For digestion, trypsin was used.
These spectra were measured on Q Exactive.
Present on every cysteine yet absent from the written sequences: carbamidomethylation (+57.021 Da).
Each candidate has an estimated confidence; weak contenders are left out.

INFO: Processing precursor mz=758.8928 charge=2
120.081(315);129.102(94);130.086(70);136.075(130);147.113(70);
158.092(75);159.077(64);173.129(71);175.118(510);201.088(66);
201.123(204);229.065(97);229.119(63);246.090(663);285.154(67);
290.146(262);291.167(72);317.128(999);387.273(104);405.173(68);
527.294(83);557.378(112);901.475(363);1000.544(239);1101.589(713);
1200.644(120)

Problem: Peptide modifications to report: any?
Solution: The answer is no.

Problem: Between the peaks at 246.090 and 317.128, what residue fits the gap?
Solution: They sit 71.038 apart, and that matches alanine (A) (residue mass 71.037).

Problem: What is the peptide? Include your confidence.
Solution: MNAVTVNDDGLVLR
Confidence in the match: secure, 99%

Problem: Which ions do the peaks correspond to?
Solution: {"158.092": "y_1-NH3+", "173.129": "internal VT-CO", "175.118": "y_1+", "201.123": "internal VT", "229.065": "b_2-NH3+", "246.090": "b_2+", "285.154": "internal NAV", "317.128": "b_3+", "387.273": "y_3+", "557.378": "y_5+", "901.475": "y_8+", "1000.544": "y_9+", "1101.589": "y_10+", "1200.644": "y_11+"}

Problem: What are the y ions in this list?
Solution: y1, y3, y5, y8, y9, y10 and y11.

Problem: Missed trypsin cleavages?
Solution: Zero missed sites.

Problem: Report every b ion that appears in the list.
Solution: b2 and b3.